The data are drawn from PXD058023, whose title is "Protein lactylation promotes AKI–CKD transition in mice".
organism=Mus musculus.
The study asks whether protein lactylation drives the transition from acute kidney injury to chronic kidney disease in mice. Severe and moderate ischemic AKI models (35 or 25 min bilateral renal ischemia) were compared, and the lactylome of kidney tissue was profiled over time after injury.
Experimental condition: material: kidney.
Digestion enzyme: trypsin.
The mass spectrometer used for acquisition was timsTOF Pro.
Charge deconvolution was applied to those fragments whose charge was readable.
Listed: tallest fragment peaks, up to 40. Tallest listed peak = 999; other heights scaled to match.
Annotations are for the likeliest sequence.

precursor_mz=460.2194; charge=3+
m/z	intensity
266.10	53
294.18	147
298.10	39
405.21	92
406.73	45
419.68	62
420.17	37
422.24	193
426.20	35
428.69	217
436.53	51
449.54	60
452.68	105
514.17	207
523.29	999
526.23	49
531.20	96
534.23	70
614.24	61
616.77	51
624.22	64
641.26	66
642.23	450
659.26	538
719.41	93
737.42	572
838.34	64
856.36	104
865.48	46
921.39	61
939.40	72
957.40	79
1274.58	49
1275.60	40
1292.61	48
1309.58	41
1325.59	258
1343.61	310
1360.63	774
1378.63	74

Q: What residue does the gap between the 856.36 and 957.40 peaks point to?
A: That is a gap of 101.04, so it matches threonine (T) (residue mass 101.05).

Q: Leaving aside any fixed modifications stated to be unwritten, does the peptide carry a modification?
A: Yes. What should be reported: carbamidomethylation on C1 and hydroxyisobutyrylation on K6.

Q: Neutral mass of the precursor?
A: 1377.636 Da, where the mass equals 3 times (m/z − 1.00728).

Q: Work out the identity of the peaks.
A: y2 +FK = 294.18 | y3 +Q = 422.24 | y4 +T = 523.29 | y5 +K[hydroxyisobutyryl] = 737.42 | y6 +Q = 865.48 | b2 +C[Carbamidomethyl]H = 298.10 | b4 +SE = 514.17 | b5 +Q = 642.23 | b6 +K[hydroxyisobutyryl] = 856.36 | b6²⁺ = 428.69 | b7 +T = 957.40 | b9²⁺ +QF = 616.77 | y3-NH3 = 405.21 | y5-H2O = 719.41 | b5-H2O = 624.22 | b6-H2O = 838.34 | b6-H2O²⁺ = 419.68 | b6-NH3²⁺ = 420.17 | b7-H2O = 939.40 | b8-H2O²⁺ = 534.23 | a5 = 614.24

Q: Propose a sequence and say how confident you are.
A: C[Carbamidomethyl]HSEQK[hydroxyisobutyryl]TQFK, probability 0.90